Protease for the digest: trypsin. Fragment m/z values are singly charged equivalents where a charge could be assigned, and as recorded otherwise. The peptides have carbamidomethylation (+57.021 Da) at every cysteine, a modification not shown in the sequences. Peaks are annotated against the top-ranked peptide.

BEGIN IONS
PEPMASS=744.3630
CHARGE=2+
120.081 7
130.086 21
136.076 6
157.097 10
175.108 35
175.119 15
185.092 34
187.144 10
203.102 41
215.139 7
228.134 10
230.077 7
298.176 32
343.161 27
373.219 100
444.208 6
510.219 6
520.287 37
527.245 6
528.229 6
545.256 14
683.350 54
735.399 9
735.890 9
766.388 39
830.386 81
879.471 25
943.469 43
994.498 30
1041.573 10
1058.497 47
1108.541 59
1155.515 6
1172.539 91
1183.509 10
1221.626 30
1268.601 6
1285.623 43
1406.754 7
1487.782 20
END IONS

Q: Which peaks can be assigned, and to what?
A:
y1: 175.12
y3: 373.22
y4: 520.29
y5: 683.35
y6: 830.39
y7: 943.47
y8: 1058.50
y9: 1172.54
y10: 1285.62
b2: 203.10
b5: 545.26
y6-CH4SO: 766.39
y7-CH4SO: 879.47
y8-CH4SO: 994.50
y9-CH4SO: 1108.54
y9-NH3: 1155.52
y10-CH4SO: 1221.63
y10-NH3: 1268.60
b2-H2O: 185.09
b3-H2O: 298.18
b5-H2O: 527.25
b5-NH3: 528.23
a2: 175.11
int(TL-CO): 187.14
int(TL): 215.14
int(LN): 228.13
int(ND): 230.08
int(LND): 343.16
int(TLND): 444.21
F immonium: 120.08
Y immonium: 136.08

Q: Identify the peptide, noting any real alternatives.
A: TTLNDIM(+15.99)YFPTR
Reliability: high

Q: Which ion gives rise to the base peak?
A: It is y3 at m/z 373.219: the last 3 residues (PTR), charge 1+.

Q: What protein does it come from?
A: Cell division cycle 5-like protein (LOC104244587, A0A1U7YGI3, Nicotiana sylvestris), residues 657 to 668 (not unique: other genes encoding it, 2).